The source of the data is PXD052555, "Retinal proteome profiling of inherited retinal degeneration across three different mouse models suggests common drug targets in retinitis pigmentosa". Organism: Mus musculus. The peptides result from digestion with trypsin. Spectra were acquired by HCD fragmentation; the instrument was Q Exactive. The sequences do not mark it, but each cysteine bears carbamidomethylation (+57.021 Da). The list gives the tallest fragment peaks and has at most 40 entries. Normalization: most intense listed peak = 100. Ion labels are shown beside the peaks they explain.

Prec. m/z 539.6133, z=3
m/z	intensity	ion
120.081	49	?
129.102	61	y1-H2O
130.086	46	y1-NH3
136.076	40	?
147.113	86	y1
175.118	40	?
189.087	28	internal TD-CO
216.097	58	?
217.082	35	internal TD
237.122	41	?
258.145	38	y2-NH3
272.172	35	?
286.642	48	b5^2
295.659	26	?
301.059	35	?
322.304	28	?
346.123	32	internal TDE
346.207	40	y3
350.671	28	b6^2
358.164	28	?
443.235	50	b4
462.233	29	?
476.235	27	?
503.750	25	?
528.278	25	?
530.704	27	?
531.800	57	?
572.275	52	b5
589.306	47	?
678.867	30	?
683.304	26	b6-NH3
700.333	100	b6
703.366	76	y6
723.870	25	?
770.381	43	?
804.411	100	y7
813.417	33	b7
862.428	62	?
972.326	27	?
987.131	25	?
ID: TRANEQLTDELAQK (high, 99%)
PTMs: none | Elemental formula: C66H113N21O26 | Calculated mass: 1615.8166 Da | Precursor mass error: +0.9 ppm | Intensity explained: 51% | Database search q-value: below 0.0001 | Measured neutral mass: 1615.818 Da | Stretches of unproven order: T1-N4, D9-L11, A12-Q13